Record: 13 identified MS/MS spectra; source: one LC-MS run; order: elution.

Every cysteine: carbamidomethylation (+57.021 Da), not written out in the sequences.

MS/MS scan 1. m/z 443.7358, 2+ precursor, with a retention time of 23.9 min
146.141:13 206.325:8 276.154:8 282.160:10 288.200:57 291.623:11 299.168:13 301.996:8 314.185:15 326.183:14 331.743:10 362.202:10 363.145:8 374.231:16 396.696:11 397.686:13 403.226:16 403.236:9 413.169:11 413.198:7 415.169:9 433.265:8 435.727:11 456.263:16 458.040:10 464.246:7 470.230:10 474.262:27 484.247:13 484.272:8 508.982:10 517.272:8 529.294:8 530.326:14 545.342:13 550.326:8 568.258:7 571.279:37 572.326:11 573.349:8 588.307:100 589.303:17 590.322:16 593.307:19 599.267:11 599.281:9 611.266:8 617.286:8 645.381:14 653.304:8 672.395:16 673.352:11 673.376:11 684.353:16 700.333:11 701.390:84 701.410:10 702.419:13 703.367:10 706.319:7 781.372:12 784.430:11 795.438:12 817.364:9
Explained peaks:
mz,ion
403.226,y3
474.262,y4
588.307,y5
701.390,y6
299.168,b3
484.247,b5
571.279,y5-NH3
684.353,y6-NH3
Top hit: ANLNALDR, 95%
Formula: C36H63N13O13

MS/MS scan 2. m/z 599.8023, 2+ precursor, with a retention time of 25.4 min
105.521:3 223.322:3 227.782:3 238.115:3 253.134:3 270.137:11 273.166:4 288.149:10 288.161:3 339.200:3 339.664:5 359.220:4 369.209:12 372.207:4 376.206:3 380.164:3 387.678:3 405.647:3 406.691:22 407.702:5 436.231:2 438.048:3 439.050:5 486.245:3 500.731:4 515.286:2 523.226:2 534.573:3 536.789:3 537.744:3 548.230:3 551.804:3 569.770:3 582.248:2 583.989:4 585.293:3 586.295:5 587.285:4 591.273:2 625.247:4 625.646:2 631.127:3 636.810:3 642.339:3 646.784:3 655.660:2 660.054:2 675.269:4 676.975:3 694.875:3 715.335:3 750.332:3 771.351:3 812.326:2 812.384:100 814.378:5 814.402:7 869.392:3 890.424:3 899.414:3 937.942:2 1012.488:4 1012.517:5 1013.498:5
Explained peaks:
mz,ion
586.295,y5
715.335,y6
812.384,y7
406.691,y7 2+
1012.517,y9
369.209,b4-H2O
Top hit: SVTVPEAENPR, 90%
Formula: C50H83N15O19

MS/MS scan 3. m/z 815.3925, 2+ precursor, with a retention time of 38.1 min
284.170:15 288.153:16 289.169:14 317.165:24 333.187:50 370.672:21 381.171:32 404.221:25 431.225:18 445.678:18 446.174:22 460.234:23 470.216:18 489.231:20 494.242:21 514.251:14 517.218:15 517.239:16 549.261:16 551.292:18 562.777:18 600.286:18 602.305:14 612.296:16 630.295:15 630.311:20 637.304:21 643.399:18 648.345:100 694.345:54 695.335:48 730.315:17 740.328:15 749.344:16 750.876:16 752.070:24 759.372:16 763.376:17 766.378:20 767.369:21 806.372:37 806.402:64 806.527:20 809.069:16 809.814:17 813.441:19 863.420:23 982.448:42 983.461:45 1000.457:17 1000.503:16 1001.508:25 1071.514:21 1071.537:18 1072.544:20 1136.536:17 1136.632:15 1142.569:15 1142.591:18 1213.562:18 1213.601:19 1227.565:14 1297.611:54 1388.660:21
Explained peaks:
mz,ion
333.187,y2
404.221,y3
551.292,y4
648.345,y5
863.420,y7
1000.503,y8
1071.537,y9
1142.569,y10
1213.601,y11
694.345,y13 2+
750.876,y14 2+
630.311,b7
767.369,b8
982.448,b10
1297.611,b13
759.372,y6-NH3
983.461,y8-NH3
562.777,y10-H2O 2+
470.216,b5-H2O
612.296,b7-H2O
749.344,b8-H2O
806.402,prec-H2O 2+
288.153,int ISS
1072.544,y9 isotope
Top hit: EISSAAAHSQPFAWK, 99%
Formula: C74H108N20O22
Taxon: Homo sapiens

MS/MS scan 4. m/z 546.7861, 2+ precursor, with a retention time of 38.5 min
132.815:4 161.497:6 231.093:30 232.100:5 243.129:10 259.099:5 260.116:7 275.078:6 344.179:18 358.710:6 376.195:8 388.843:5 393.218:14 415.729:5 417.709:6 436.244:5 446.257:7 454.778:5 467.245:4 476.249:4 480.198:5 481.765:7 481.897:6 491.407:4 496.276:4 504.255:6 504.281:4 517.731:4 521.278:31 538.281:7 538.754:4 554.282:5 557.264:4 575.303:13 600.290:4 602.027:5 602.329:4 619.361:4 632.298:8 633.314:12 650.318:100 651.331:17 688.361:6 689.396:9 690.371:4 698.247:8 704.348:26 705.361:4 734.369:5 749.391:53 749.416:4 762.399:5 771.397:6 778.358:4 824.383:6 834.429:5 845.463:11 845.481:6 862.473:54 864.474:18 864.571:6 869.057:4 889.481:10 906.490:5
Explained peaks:
mz,ion
393.218,y3
521.278,y4
650.318,y5
749.391,y6
862.473,y7
231.093,b2
344.179,b3
771.397,b7
376.195,y3-NH3
504.255,y4-NH3
632.298,y5-H2O
554.282,b5-H2O
Top hit: TELVEQAFR, 99%
Formula: C48H77N13O16
Taxon: Homo sapiens

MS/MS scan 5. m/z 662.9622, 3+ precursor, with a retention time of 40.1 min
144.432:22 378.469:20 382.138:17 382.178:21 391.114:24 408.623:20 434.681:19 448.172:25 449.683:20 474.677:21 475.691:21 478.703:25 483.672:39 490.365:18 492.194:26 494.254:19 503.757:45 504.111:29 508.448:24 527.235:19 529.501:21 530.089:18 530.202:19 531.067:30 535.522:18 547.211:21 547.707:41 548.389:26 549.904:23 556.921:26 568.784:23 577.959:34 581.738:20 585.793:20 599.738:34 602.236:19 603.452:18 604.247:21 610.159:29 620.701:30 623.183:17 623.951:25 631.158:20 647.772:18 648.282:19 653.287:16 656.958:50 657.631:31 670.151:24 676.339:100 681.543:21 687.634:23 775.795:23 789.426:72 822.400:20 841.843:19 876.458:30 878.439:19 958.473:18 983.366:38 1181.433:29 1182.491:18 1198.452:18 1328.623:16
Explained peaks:
mz,ion
676.339,y5
789.426,y6
876.458,y7
983.366,b9
492.194,b9 2+
1198.452,b11
599.738,b11 2+
494.254,y8-NH3 2+
483.672,b9-NH3 2+
547.211,b10-H2O 2+
547.707,b10-NH3 2+
1181.433,b11-NH3
647.772,b12-NH3 2+
841.843,b15-NH3 2+
656.958,prec-H2O 3+
Top hit: DENQHSNASQSLCDIIR, 90%
Formula: C78H127N27O32S
Taxon: Homo sapiens

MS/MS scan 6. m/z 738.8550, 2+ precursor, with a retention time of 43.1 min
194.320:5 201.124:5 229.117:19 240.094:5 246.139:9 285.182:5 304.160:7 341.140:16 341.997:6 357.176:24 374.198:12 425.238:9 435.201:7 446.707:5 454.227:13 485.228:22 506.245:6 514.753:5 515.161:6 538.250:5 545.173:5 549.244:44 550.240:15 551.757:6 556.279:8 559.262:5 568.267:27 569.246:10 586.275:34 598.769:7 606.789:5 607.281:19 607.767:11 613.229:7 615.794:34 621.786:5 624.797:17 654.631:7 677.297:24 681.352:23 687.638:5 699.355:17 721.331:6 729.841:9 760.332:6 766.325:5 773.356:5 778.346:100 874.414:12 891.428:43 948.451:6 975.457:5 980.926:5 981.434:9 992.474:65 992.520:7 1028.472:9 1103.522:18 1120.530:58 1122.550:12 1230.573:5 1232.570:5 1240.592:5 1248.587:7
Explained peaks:
mz,ion
304.160,y2
435.201,y3
549.244,y4
677.297,y5
778.346,y6
891.428,y7
992.474,y8
1120.530,y9
1248.587,y10
624.797,y10 2+
681.352,y11 2+
229.117,b2
357.176,b3
485.228,b4
586.275,b5
699.355,b6
760.332,y6-H2O
874.414,y7-NH3
975.457,y8-NH3
1103.522,y9-NH3
551.757,y9-H2O 2+
1230.573,y10-H2O
615.794,y10-H2O 2+
568.267,b5-H2O
569.246,b5-NH3
201.124,a2
729.841,prec-H2O 2+
Top hit: DIQQTLTQNMER, 99%
Formula: C59H101N19O23S
Taxon: Homo sapiens

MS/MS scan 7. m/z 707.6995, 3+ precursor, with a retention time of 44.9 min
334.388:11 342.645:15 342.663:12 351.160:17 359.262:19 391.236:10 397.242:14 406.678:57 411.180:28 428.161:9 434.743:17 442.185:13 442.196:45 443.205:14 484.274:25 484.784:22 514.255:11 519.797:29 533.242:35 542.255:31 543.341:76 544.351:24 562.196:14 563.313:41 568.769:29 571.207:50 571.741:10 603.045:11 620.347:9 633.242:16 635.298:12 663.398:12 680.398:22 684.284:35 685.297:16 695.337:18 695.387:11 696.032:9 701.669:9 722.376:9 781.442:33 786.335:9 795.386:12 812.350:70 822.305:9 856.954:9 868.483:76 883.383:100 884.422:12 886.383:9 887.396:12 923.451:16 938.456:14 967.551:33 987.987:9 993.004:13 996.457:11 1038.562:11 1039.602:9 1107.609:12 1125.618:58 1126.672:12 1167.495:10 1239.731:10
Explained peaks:
mz,ion
359.262,y3
543.341,y5
680.398,y6
781.442,y7
391.236,y7 2+
868.483,y8
434.743,y8 2+
967.551,y9
484.274,y9 2+
519.797,y10 2+
1125.618,y11
563.313,y11 2+
411.180,b3
571.207,b4
684.284,b5
342.645,b5 2+
812.350,b6
406.678,b6 2+
883.383,b7
442.196,b7 2+
996.457,b8
542.255,b9 2+
938.456,b17 2+
987.987,b18 2+
1107.609,y11-H2O
533.242,b9-H2O 2+
568.769,b10-H2O 2+
397.242,int PSIV
Top hit: HLCCLQALSAVSTHPSIVK, 99%
Formula: C91H153N27O27S2
Taxon: Homo sapiens

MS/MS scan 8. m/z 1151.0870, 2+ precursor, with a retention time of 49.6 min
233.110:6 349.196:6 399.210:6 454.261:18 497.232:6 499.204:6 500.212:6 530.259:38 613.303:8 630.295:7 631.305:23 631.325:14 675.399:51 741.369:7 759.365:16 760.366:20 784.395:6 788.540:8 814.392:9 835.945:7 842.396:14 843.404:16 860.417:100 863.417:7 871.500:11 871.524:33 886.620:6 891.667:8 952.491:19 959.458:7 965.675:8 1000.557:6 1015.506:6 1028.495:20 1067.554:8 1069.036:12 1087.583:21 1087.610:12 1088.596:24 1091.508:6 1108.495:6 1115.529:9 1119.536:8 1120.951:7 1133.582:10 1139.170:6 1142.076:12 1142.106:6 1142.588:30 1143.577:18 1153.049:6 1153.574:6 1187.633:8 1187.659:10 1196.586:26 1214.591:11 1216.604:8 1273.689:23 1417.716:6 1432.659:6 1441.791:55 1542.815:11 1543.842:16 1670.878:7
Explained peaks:
mz,ion
675.399,y7
871.524,y9
1000.557,y10
1087.583,y11
1273.689,y13
1441.791,y15
1542.815,y16
1670.878,y17
835.945,y17 2+
530.259,b5
631.305,b6
759.365,b7
860.417,b8
1028.495,b10
1115.529,b11
1214.591,b12
613.303,b6-H2O
842.396,b8-H2O
1196.586,b12-H2O
1142.076,prec-H2O 2+
1142.588,prec-NH3 2+
1088.596,y11 isotope
Top hit: ADIVMTQTPASVSEPVGGTVTIK, 90%
Formula: C99H169N25O35S

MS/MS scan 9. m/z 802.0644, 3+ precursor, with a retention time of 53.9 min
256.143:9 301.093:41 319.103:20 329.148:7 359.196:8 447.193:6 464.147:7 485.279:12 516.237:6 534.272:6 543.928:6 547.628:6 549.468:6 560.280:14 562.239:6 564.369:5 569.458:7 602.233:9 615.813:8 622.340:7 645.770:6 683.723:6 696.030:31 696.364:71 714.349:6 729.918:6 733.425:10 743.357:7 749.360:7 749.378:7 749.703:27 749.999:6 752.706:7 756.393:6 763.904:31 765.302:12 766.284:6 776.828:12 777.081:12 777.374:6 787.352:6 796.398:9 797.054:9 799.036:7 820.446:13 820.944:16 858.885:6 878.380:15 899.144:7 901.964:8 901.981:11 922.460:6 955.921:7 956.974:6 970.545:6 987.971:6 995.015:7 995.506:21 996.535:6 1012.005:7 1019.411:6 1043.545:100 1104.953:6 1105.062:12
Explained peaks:
mz,ion
733.425,y7
485.279,y9 2+
622.340,y11 2+
763.904,y13 2+
820.446,y14 2+
901.981,y15 2+
995.015,y16 2+
1043.545,y17 2+
696.030,y17 3+
749.378,y18 3+
319.103,b3
602.233,b5
765.302,b6
878.380,b7
301.093,b3-H2O
796.398,prec-NH3 3+
560.280,int PWYL
696.364,y17 3+ isotope
820.944,y14 2+ isotope
Top hit: ASCPWYLPWHHHVAAGFVLR, 90%
Formula: C115H158N32O24S
Taxon: Homo sapiens

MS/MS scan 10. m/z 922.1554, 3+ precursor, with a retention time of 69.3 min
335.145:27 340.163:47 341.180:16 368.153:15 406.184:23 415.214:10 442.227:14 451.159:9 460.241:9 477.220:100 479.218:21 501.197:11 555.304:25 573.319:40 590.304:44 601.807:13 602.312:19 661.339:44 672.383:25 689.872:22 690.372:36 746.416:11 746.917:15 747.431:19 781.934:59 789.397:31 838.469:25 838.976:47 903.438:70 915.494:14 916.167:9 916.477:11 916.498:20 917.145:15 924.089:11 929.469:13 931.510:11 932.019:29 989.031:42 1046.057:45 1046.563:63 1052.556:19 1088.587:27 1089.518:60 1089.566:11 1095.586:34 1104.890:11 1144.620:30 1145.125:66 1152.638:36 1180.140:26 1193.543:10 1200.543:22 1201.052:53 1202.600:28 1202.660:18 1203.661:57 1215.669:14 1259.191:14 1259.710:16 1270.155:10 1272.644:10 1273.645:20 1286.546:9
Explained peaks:
mz,ion
335.145,y2
406.184,y3
477.220,y4
590.304,y5
661.339,y6
789.397,y7
903.438,y8
1089.518,y9
1202.600,y10
601.807,y10 2+
1273.645,y11
689.872,b13 2+
746.416,b14 2+
781.934,b15 2+
838.469,b16 2+
931.510,b17 2+
1052.556,b19 2+
1144.620,b21 2+
1180.140,b22 2+
1215.669,b23 2+
916.477,prec-NH3 3+
602.312,y10 2+ isotope
690.372,b13 2+ isotope
746.917,b14 2+ isotope
838.976,b16 2+ isotope
1145.125,b21 2+ isotope
Top hit: LLPRPGPYLGDQALALWNQALAACR, 90%
Formula: C125H198N36O33S
Taxon: Homo sapiens

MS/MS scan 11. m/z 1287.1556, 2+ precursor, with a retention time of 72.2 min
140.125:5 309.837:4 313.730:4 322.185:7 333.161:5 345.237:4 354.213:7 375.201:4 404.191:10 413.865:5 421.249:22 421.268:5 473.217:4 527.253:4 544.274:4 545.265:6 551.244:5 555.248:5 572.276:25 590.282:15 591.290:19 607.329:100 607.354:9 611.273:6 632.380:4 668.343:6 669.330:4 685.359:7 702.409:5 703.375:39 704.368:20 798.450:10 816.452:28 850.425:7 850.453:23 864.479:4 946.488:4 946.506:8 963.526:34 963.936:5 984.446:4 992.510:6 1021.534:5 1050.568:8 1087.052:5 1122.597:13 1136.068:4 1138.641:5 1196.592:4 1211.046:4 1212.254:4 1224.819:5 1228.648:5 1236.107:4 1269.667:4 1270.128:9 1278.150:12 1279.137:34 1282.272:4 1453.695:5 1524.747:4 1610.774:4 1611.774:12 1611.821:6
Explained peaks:
mz,ion
322.185,y2
421.249,y3
607.329,y4
850.453,y7
1050.568,y9
992.510,y18 2+
404.191,b4
590.282,b6
703.375,b7
816.452,b8
963.526,b9
1610.774,b16
473.217,b5-H2O
572.276,b6-H2O
685.359,b7-H2O
798.450,b8-H2O
946.506,b9-NH3
1278.150,prec-H2O 2+
Top hit: NAFASVILFGTNNSSSISGVWVFR, 99%
Formula: C118H177N31O34
Taxon: Homo sapiens

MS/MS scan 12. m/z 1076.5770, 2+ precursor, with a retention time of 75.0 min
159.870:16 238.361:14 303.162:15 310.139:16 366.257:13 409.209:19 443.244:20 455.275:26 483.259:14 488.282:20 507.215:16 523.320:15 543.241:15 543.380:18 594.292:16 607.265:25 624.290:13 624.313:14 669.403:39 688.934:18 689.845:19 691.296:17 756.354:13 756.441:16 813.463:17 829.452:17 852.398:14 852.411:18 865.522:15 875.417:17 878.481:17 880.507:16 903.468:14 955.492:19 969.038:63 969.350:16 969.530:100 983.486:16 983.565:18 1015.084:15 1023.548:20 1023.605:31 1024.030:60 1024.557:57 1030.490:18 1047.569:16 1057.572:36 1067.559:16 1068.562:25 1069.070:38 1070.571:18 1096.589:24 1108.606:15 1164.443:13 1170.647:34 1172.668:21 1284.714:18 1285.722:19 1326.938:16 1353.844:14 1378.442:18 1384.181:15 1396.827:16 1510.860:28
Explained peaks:
mz,ion
829.452,y7
1057.572,y9
1170.647,y10
1396.827,y12
1510.860,y13
969.038,y17 2+
543.241,b5
756.354,b7
624.290,b6-H2O
852.411,b8-NH3
Top hit: NTPETVNLIIEVFVEVAHK, 90%
Formula: C98H158N24O30
Taxon: Homo sapiens

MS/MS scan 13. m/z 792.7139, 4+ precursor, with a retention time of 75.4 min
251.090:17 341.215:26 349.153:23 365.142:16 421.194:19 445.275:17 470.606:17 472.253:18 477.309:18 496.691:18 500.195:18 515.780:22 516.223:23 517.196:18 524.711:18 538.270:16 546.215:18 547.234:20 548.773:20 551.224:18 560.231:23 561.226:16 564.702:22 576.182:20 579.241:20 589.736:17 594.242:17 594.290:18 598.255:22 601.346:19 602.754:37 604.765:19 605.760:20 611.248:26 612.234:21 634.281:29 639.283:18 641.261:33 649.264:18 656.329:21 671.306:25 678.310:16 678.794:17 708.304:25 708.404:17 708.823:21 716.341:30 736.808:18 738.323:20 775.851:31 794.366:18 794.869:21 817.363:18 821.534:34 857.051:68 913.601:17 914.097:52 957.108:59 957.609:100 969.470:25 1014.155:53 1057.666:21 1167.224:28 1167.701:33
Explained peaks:
mz,ion
821.534,y14 2+
857.051,y15 2+
913.601,y16 2+
957.108,y17 2+
341.215,b3
472.253,b4
957.609,y17 2+ isotope
Top hit: LQVMYTVGYSLSLATLLLALLILSLFRR, 90%
Formula: C150H251N35O37S
Taxon: Homo sapiens

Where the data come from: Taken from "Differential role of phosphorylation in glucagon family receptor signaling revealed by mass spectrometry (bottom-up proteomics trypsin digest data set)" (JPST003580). The biological material was derived from Homo sapiens. The sample: strain: FreeStyle 293-F; material: cells; treatment: GIP (1-42); dose: 1 µM; time: 10 min. Protein cleavage by trypsin.